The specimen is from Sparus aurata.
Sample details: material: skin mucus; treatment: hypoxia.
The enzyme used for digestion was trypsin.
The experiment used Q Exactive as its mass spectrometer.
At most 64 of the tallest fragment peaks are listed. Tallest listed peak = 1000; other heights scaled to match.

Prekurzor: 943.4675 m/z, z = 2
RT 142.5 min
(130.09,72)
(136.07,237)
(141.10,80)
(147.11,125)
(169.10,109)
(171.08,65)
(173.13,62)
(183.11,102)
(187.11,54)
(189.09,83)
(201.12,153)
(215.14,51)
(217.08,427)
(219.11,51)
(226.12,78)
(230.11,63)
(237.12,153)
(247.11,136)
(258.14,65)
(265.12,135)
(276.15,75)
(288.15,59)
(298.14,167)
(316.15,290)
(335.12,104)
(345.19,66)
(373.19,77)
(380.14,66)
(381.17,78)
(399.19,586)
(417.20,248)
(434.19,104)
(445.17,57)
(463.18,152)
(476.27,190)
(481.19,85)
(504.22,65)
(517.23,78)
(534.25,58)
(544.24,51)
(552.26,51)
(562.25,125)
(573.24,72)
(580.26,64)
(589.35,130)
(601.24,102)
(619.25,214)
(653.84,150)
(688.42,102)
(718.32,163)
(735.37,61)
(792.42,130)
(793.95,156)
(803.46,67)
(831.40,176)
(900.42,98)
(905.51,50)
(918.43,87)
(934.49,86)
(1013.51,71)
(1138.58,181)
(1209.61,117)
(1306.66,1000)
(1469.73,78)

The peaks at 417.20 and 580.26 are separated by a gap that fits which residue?
The gap comes to 163.06. The residue that fits is tyrosine (Y), residue mass 163.06.

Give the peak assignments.
  147.11 y1
  276.15 y2
  476.27 y4
  589.35 y5
  688.42 y6
  934.49 y8
  1138.58 y10
  1209.61 y11
  1306.66 y12
  653.84 y12++
  1469.73 y13
  735.37 y13++
  217.08 b2
  316.15 b3
  417.20 b4
  580.26 b5
  130.09 y1-NH3
  258.14 y2-H2O
  298.14 b3-H2O
  399.19 b4-H2O
  562.25 b5-H2O
  189.09 a2
  288.15 a3
  552.26 a5
  141.10 internal PA-CO
  169.10 internal PA
  173.13 internal VT-CO
  183.11 internal VT-H2O
  201.12 internal VT
  226.12 internal PAG
  237.12 internal TY-CO
  247.11 internal TY-H2O
  265.12 internal TY
  373.19 internal PAGF
  504.22 internal PAGFM
  619.25 internal PAGFMD
  136.07 Y immonium

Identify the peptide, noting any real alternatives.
{"TDVTYPAGFMDVISIEK": "99%"}

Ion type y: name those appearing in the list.
y1, y2, y4, y5, y6, y8, y10, y11, y12 and y13.